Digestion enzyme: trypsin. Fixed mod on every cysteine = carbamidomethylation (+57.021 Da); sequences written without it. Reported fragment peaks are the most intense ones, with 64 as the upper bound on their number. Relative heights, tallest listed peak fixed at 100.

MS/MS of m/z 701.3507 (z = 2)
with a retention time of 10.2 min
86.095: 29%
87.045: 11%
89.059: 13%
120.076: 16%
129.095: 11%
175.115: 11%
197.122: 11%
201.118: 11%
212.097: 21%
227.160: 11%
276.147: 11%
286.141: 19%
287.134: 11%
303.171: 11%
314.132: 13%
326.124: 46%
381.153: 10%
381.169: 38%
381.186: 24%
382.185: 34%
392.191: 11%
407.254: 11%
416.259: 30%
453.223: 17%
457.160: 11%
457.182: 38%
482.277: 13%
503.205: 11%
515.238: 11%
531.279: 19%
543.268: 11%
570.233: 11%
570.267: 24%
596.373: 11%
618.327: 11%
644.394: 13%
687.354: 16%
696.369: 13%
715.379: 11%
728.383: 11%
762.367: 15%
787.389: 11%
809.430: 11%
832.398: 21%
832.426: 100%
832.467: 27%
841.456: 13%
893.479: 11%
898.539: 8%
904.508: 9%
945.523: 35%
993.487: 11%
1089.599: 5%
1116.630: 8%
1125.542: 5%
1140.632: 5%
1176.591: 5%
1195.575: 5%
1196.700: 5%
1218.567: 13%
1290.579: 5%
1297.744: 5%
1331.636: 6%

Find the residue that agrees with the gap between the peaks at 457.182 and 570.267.
The interval measures 113.085 and matches leucine or isoleucine (L/I), residue mass 113.084.

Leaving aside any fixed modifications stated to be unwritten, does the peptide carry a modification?
The answer is yes: cyclisation to pyroglutamate on the N-terminus.

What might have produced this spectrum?
[Gln->pyro-Glu]-QVDMLMGLDIQR
Conf.: 99%
Runners-up: none

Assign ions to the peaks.
86.095  Imm-L/I
175.115  y1
286.141  y2-NH3
303.171  y2
326.124  b3
416.259  y3
457.182  b4
531.279  y4
570.267  b5
644.394  y5
832.426  y7
945.523  y8

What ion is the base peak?
The ion at m/z 832.426 is y7, corresponding to the last 7 residues (MGLDIQR), charge 1+.

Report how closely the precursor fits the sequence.
The computed m/z is 701.3469; the error is therefore +5.4 ppm.

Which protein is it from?
NYN domain-containing protein (BB406_01650, A0A0B2ENM6, Helicobacter pylori), residues 149 to 160; number of other genes with the same peptide: 16.

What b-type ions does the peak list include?
b3, b4 and b5.